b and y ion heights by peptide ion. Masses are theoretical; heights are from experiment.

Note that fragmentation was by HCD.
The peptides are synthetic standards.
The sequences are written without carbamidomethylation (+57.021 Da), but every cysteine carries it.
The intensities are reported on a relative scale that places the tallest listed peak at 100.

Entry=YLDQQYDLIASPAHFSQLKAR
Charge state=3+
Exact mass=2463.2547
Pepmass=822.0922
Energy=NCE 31
     Ion m/z      rel_int          Ion
======================================
     908.989          100       y16 2+
     827.457           98       y15 2+
    1094.561           97       y19 2+
     577.825           92       y10 2+
     656.860           92       y12 2+
     621.341           91       y11 2+
    1154.643           90          y10
     392.182           73           b3
    1241.675           71          y11
     713.402           70       y13 2+
     769.944           65       y14 2+
    1312.712           65          y12
     277.155           59           b2
     175.119           55           y1
     973.018           52       y17 2+
     702.426           43           y6
     849.494           42           y7
     520.240           37           b4
     986.553           36           y8
     493.780           32        y8 2+
    1057.590           16           y9
//

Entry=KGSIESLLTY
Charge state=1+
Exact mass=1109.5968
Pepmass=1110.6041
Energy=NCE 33
     Ion m/z      rel_int          Ion
======================================
     715.398          100           b7
     828.483           97           b8
     515.282           47           b5
     929.530           44           b9
     602.314           37           b6
     386.240           25           b4
     273.156            7           b3
     283.129            4           y2
     186.124            4           b2
     396.213            2           y3
     725.372            1           y6
//

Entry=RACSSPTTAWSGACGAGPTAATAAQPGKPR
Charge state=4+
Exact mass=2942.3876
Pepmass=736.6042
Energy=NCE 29
     Ion m/z      rel_int          Ion
======================================
     932.425          100           b9
     725.892           81       y16 2+
     869.936           81       y19 2+
     805.907           72       y17 2+
     913.452           72       y20 2+
     661.862           59       y14 2+
     554.341           53           y5
     559.756           23       b10 2+
     633.352           22       y13 2+
     841.426           22       y18 2+
     562.240           21           b5
    1006.492           20       y21 2+
     861.388           19           b8
    1118.505           19          b10
     697.381           19       y15 2+
     537.607           19       y17 3+
     272.172           18           y2
     603.272           15       b11 2+
     925.521           15           y9
     996.559           14          y10
     753.437           14           y7
     760.341           12           b7
     824.474           12           y8
     466.716           11        b9 2+
     682.399           10           y6
    1265.696           10          y13
     671.330           10       y21 3+
    1322.718            9          y14
    1205.537            9          b11
     667.301            9       b13 2+
     609.304            8       y20 3+
    1333.595            7          b13
    1067.596            5          y11
     631.783            4       b12 2+
     277.674            4        y5 2+
     431.198            3        b8 2+
    1262.558            3          b12
     475.208            3           b4
     388.176            3           b3
    1042.010            3       y22 2+
     747.317            2       b14 2+
     380.674            2        b7 2+
     498.783            2       y10 2+
     457.288            2           y4
     580.293            2       y19 3+
    1450.776            2          y16
    1272.571            2       b27 2+
     175.119            2           y1
     659.293            2           b6
     534.301            2       y11 2+
    1092.534            2       y23 2+
     400.267            2           y3
     695.009            2       y22 3+
     561.286            2       y18 3+
     330.150            1        b6 2+
     412.741            1        y8 2+
//

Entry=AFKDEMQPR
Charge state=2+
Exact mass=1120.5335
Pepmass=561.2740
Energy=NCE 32
     Ion m/z      rel_int          Ion
======================================
     775.340          100           y6
     452.221           55        y7 2+
     903.435           41           y7
     175.119           41           y1
     660.313           34           y5
     531.271           26           y4
     272.172           20           y2
     525.755           15        y8 2+
     400.230            8           y3
     219.113            7           b2
     591.277            6           b5
//